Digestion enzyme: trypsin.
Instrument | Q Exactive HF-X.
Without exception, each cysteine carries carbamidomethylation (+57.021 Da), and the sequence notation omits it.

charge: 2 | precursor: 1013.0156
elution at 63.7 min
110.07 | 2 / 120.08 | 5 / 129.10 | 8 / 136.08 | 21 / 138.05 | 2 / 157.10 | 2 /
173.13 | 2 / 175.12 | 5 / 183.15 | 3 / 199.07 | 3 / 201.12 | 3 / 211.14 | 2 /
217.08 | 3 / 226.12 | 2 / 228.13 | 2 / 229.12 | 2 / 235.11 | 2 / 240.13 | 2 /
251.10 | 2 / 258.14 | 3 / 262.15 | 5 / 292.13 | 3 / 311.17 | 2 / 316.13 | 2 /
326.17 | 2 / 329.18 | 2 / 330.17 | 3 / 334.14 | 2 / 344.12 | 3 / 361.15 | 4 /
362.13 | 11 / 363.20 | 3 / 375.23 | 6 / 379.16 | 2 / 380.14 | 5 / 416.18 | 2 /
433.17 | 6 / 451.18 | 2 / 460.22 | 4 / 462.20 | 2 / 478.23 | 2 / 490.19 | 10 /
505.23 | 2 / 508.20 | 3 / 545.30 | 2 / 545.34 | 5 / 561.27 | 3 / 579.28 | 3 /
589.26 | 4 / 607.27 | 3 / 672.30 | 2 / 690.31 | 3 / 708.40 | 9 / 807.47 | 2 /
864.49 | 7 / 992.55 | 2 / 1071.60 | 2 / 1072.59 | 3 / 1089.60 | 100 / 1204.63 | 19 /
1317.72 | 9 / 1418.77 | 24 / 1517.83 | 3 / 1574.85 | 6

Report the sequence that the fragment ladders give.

Precursor (2+) at m/z 1013.0156: neutral mass 2024.017 Da.

y series (read from the C-terminus; start 19.018, water plus a proton):
y1 175.12: +156.10 = R
y2 262.15: +87.03 = S
y3 375.23: +113.08 = L/I
y5 545.34: +170.11 = possibly A + V, or G + L/I (order not shown)
y6 708.40: +163.06 = Y
y7 807.47: +99.07 = V
y8 864.49: +57.02 = G
y9 992.55: +128.06 = Q
y10 1089.60: +97.05 = P
y11 1204.63: +115.03 = D
y12 1317.72: +113.09 = L/I
y13 1418.77: +101.05 = T
y14 1517.83: +99.06 = V
y15 1574.85: +57.02 = G
From the final y ion to the whole peptide (MH+): 450.17 = a gap that this step does not resolve

b ladder as read from the N-terminus, with a proton (1.007) as the base:
b2 217.08: +216.07 = possibly D + T, or E + S (order not shown)
b3 380.14: +163.06 = Y
b4 451.18: +71.04 = A
b5 508.20: +57.02 = G
b6 607.27: +99.07 = V

Sequence with mass gaps: [gap 216.07]YAGVTLDPQGVY[gap 170.11]LSR. Each L may be isoleucine.

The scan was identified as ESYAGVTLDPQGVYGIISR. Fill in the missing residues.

ES accounts for the 216.07 gap (calc. 216.075).
GI accounts for the 170.11 gap (calc. 170.106).
Total: 2024.021 Da calculated, 2024.017 Da from the precursor.

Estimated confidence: very high
What each peak is:
* 1089.60 = y10
* 1418.77 = y13
* 136.08 = Imm-Y
* 1204.63 = y11
* 362.13 = b3-H2O
* 490.19 = b5-H2O
* 1317.72 = y12
* 708.40 = y6
* 129.10 = int(GV-CO)
* 864.49 = y8
* 1574.85 = y15
* 375.23 = y3
* 433.17 = b4-H2O
* 262.15 = y2
* 175.12 = y1
* 380.14 = b3
* 545.34 = y5
* 589.26 = b6-H2O
* 690.31 = b7-H2O
* 330.17 = int(TLD)
* 508.20 = b5
* 201.12 = int(VT)
* 579.28 = a6
* 258.14 = int(GVT)
* 217.08 = b2
* 292.13 = int(YAG)
* 1517.83 = y14
* 607.27 = b6
* 199.07 = b2-H2O
* 1072.59 = y10-NH3
* 235.11 = int(YA)
* 173.13 = int(VT-CO)
* 229.12 = int(LD)
* 226.12 = int(PQ)
* 451.18 = b4
* 326.17 = int(LDP)
* 240.13 = int(GVT-H2O)
* 329.18 = int(AGVT)
* 545.30 = y10 2+
* 807.47 = y7
* 157.10 = int(GV)
* 251.10 = int(SY)
* 228.13 = int(AGV)
* 1071.60 = y10-H2O
* 379.16 = int(SYAG)
* 992.55 = y9